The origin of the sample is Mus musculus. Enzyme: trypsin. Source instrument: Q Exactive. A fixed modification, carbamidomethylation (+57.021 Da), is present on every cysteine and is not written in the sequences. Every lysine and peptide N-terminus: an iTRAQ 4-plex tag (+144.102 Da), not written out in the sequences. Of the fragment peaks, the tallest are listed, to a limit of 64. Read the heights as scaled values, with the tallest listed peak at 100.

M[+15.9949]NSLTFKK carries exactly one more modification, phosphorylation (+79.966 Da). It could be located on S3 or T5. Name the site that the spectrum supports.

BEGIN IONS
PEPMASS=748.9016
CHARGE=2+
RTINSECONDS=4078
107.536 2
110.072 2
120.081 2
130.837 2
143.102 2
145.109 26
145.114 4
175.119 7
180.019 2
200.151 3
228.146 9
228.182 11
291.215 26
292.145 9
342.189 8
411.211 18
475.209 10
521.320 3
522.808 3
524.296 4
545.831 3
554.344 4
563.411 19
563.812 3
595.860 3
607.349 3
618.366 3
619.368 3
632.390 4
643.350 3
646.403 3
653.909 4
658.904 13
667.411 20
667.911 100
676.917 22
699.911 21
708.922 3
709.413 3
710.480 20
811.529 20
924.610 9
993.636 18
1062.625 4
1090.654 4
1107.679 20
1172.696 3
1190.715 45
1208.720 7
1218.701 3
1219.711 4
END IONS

Compatible with y4 at 811.529 and y5 at 924.610: S3. Not compatible: T5. S3 is the modified position, so the peptide reads M[+15.9949]NS[+79.9663]LTFKK.

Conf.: 99%
Annotated peaks:
  120.081 immonium F
  145.109 cleaved tag
  291.215 y1
  292.145 b1
  342.189 b2-CH4SO
  475.209 b3-H3PO4
  521.320 internal TFK
  554.344 y7-H3PO4++
  563.411 y2
  699.911 precursor-H3PO4++
  710.480 y3
  811.529 y4
  924.610 y5
  993.636 y6-H3PO4
  1107.679 y7-H3PO4